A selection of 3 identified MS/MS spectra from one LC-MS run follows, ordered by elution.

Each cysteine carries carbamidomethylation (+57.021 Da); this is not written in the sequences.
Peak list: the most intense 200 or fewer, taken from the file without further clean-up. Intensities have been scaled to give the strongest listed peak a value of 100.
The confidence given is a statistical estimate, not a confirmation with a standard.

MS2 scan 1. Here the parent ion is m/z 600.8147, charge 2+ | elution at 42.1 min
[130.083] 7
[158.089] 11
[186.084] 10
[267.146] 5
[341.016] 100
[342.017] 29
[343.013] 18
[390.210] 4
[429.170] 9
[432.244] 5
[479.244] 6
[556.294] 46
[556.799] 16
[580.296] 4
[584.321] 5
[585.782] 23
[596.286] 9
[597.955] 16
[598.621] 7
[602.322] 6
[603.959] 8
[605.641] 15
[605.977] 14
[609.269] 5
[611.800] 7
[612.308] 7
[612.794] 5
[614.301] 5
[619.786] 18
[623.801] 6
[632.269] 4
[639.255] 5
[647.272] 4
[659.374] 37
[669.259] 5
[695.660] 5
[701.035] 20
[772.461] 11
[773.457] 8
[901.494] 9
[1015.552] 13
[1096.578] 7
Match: NANEIINGEVK
Estimated probability: 0.99
Other candidates: none
Precursor mass error: +0.2 ppm
Bond coverage: 5 of 10
Protein's organism: Cuniculiplasma divulgatum
Ion assignments: 158.089 (a_2+); 186.084 (b_2+); 429.170 (b_4+); 432.244 (y_4+); 659.374 (y_6+); 772.461 (y_7+); 901.494 (y_8+); 1015.552 (y_9+)

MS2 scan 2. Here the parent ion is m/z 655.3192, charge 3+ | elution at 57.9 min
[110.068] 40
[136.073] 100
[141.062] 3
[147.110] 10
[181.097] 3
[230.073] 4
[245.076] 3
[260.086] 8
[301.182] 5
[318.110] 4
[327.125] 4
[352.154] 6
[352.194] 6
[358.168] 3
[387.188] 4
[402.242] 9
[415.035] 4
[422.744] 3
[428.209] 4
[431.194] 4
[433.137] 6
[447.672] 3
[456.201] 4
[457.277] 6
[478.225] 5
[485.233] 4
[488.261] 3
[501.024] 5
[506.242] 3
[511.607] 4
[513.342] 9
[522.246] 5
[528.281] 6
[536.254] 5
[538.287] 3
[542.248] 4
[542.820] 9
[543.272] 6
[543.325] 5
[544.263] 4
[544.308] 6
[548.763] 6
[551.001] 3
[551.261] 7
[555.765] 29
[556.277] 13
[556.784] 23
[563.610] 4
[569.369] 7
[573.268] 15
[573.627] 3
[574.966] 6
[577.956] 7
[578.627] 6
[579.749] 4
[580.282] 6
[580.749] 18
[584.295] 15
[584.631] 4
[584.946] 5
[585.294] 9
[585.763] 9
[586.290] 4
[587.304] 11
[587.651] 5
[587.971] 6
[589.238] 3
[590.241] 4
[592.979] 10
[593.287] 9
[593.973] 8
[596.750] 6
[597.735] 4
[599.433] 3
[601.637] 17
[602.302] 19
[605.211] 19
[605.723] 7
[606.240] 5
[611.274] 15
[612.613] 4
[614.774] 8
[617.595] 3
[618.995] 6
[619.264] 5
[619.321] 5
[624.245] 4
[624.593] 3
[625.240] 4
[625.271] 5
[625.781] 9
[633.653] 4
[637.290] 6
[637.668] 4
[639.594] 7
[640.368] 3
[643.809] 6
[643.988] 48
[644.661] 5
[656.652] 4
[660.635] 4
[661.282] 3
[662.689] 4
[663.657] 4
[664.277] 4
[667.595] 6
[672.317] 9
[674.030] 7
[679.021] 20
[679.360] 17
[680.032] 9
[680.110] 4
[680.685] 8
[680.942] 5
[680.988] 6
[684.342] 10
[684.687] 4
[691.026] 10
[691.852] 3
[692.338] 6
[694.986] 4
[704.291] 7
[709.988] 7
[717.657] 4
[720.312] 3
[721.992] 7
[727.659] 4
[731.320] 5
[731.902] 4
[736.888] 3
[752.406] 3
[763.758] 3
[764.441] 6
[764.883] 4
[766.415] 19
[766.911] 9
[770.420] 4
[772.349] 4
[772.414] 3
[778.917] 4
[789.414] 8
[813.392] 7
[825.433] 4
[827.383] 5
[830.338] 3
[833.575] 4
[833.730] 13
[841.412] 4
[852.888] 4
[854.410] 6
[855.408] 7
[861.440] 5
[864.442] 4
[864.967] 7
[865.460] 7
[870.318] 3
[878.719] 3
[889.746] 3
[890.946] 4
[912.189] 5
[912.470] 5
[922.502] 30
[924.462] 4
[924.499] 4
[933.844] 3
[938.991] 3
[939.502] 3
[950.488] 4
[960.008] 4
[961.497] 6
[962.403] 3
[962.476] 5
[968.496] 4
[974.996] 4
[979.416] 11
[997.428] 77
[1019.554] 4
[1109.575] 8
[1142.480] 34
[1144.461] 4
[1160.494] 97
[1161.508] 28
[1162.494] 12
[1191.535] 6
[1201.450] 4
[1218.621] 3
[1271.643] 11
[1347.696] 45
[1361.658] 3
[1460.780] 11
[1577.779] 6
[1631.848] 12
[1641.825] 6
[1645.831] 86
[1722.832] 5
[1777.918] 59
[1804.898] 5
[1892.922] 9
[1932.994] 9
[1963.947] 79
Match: ADMDALPIREENDISFK
Estimated probability: 0.90
Other candidates: none
Precursor mass error: +0.0 ppm
Bond coverage: 9 of 16
Protein's organism: Cuniculiplasma divulgatum
Ion assignments: 147.110 (y_1+); 318.110 (b_3+); 433.137 (b_4+); 556.784 (b_10++); 766.415 (y_13++); 766.911 (y_13++ isotope); 827.383 (b_8+); 1347.696 (y_11+); 1460.780 (y_12+); 1777.918 (y_15+); 1892.922 (y_16+); 1963.947 (prec+)

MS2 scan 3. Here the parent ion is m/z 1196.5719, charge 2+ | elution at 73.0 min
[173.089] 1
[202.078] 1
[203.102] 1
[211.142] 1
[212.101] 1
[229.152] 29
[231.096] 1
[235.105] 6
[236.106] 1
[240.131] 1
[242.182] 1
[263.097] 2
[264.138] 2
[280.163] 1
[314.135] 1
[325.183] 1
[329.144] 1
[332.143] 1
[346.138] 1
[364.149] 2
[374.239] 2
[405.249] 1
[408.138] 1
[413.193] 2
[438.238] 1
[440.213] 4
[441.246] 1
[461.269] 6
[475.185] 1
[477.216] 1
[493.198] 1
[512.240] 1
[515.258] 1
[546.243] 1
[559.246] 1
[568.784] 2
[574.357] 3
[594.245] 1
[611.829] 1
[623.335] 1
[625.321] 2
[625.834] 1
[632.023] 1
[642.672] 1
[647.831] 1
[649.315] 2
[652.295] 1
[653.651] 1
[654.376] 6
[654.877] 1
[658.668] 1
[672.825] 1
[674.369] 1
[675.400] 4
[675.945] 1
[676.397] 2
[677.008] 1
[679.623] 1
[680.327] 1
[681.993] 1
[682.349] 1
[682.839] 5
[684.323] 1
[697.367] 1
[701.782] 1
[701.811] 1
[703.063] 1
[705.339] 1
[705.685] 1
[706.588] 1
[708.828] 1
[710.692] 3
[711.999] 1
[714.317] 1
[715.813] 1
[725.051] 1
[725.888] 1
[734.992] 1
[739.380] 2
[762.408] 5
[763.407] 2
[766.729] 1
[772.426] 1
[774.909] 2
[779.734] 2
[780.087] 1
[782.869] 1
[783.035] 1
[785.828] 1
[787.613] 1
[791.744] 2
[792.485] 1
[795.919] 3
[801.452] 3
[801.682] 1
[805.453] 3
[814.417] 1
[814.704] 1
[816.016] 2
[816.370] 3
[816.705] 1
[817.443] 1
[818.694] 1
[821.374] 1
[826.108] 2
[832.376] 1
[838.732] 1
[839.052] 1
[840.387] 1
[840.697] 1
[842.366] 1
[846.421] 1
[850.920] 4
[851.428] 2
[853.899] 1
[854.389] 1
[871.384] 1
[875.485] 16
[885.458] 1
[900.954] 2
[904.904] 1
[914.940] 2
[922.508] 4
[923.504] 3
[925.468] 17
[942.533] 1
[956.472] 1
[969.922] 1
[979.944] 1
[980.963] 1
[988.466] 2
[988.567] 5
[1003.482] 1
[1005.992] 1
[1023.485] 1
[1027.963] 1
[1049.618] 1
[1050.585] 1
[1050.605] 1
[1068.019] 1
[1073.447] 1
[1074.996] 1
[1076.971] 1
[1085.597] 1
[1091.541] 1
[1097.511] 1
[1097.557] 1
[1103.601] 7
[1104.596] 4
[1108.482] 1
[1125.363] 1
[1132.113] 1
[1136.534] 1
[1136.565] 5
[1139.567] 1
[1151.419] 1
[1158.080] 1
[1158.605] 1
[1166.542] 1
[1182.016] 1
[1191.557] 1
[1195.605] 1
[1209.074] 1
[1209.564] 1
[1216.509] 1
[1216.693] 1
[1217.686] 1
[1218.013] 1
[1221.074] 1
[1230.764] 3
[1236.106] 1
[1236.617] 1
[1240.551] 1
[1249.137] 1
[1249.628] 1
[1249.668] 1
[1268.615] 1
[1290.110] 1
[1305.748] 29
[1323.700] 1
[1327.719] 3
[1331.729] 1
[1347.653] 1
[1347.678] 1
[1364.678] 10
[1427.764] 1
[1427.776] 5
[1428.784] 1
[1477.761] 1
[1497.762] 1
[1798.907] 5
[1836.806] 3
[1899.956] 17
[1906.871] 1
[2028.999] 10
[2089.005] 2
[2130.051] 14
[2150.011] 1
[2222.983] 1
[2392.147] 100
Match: DFTETVDNFDSAKPGDLVFFK
Estimated probability: 0.90
Other candidates: none
Precursor mass error: +0.9 ppm
Bond coverage: 7 of 20
Ion assignments: 235.105 (a_2+); 236.106 (a_2+ isotope); 346.138 (b_3-H2O+); 364.149 (b_3+); 475.185 (b_4-H2O+); 493.198 (b_4+); 594.245 (b_5+); 922.508 (y_8+); 923.504 (y_8+ isotope); 1005.992 (y_18-H2O++); 1050.605 (y_9+); 1323.700 (y_12+); 1798.907 (y_16+); 1899.956 (y_17+); 2028.999 (y_18+); 2130.051 (y_19+); 2392.147 (prec+)

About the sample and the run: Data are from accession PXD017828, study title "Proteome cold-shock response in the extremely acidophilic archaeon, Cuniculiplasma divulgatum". Sampled organism(s): Cuniculiplasma divulgatum. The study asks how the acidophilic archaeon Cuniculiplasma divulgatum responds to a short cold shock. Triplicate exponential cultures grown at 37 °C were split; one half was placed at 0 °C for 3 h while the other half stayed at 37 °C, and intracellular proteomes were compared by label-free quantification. Sample details: strain: S5 (JCM 30642T); material: cells; medium: modified DSMZ medium 88. The digest was prepared with trypsin.